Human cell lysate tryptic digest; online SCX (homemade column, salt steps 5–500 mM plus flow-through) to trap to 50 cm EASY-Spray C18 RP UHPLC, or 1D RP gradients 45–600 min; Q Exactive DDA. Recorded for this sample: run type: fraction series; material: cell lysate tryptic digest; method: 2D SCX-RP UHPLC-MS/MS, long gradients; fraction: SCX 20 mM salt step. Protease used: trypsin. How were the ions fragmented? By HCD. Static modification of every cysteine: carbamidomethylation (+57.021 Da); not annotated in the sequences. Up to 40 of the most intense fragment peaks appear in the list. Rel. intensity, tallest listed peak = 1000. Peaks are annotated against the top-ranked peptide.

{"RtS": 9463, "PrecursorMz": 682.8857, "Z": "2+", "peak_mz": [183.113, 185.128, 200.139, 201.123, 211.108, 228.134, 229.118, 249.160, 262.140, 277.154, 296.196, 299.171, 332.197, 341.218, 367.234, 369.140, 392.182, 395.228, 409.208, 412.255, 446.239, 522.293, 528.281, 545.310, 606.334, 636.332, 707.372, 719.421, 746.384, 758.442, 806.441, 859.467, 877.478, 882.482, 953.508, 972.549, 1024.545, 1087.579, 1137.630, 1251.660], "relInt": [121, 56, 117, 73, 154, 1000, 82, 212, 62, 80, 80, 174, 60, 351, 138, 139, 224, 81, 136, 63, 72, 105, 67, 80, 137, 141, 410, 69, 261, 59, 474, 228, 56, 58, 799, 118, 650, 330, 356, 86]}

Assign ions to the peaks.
[(262.14, "y2"), (409.21, "y3"), (522.29, "y4"), (636.33, "y5"), (707.37, "y6"), (806.44, "y7"), (953.51, "y8"), (1024.55, "y9"), (1137.63, "y10"), (228.13, "b2"), (341.22, "b3"), (412.26, "b4"), (392.18, "y3-NH3"), (211.11, "b2-NH3"), (395.23, "b4-NH3"), (200.14, "a2"), (185.13, "internal LA"), (299.17, "internal NLA"), (332.20, "internal LAF"), (446.24, "internal NLAF")]

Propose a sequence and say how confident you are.
LNLAFVANLFN(deam)K
Estimated probability: 99%